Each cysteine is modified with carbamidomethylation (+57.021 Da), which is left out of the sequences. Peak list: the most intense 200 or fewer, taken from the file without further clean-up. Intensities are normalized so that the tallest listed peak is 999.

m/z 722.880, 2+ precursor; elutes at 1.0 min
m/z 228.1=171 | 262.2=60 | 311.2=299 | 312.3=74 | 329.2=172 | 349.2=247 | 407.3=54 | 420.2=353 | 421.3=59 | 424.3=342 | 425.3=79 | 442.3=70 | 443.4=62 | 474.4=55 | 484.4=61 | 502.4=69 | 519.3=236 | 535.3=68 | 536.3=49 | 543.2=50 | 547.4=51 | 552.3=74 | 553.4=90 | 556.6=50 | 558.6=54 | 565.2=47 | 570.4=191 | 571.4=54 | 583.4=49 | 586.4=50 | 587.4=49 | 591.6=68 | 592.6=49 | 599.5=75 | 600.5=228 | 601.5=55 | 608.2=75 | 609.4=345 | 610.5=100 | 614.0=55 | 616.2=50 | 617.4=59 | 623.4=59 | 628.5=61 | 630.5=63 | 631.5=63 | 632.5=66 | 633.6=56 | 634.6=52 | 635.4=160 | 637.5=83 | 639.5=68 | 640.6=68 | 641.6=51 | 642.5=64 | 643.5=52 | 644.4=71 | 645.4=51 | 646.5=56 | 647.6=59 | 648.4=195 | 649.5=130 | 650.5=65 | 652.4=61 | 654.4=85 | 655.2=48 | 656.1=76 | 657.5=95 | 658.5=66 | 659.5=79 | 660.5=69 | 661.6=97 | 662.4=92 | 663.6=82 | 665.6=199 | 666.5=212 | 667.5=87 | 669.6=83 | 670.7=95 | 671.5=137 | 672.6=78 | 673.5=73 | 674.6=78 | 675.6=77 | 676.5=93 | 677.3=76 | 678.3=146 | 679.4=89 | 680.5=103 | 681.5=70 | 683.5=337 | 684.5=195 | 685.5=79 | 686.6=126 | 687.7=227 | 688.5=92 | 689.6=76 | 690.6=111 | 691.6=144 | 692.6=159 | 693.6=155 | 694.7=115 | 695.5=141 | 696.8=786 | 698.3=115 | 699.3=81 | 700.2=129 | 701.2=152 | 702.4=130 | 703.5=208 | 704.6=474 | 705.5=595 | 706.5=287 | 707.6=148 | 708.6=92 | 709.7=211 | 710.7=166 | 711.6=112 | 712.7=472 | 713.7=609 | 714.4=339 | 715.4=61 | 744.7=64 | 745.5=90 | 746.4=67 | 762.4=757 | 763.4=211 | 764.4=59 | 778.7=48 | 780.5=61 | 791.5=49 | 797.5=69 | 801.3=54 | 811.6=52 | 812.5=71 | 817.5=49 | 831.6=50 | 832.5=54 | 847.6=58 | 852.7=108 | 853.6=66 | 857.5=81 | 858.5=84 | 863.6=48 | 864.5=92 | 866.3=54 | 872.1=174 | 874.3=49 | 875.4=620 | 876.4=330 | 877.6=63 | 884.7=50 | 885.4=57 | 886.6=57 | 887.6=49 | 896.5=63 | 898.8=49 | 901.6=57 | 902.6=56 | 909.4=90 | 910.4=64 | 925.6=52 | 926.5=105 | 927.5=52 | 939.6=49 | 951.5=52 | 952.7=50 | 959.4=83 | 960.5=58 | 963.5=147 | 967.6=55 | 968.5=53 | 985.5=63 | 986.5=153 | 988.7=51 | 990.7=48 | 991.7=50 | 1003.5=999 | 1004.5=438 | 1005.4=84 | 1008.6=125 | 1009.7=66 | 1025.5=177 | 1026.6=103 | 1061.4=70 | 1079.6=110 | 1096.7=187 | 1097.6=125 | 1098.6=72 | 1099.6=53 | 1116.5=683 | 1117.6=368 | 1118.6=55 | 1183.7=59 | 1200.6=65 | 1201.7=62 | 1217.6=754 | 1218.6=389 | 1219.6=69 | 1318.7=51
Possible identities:
1) NLTLQLNEVASDK 99%
Modified residues: none
Formula: C61H105N17O23
Calculated monoisotopic mass: 1443.7569 Da
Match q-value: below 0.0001
Neutral mass: 1443.745 Da
Residues the ladder does not order: N1-L2, D12-K13
Ion assignments: 228.1 [b2], 262.2 [y2], 311.2 [b3-H2O], 329.2 [b3], 349.2 [y3], 420.2 [y4], 421.3 [y4+i], 424.3 [b4-H2O], 442.3 [b4], 519.3 [y5], 552.3 [b5-H2O], 553.4 [b5-NH3], 570.4 [b5], 571.4 [b5+i], 609.4 [y11²⁺], 648.4 [y6], 683.5 [b6], 684.5 [b6+i], 713.7 [precursor-H2O²⁺], 762.4 [y7], 763.4 [y7+i], 780.5 [b7-NH3], 797.5 [b7], 875.4 [y8], 876.4 [y8+i], 926.5 [b8], 927.5 [b8+i], 985.5 [y9-H2O], 1003.5 [y9], 1004.5 [y9+i], 1008.6 [b9-NH3], 1009.7 [b9-NH3+i], 1025.5 [b9], 1026.6 [b9+i], 1079.6 [b10-NH3], 1096.7 [b10], 1097.6 [b10+i], 1116.5 [y10], 1117.6 [y10+i], 1183.7 [b11], 1200.6 [y11-NH3], 1201.7 [y11-NH3+i], 1217.6 [y11], 1218.6 [y11+i]

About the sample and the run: The digestion used trypsin. Source instrument: LTQ Orbitrap Velos. Fragment tolerance: 0.5 m/z.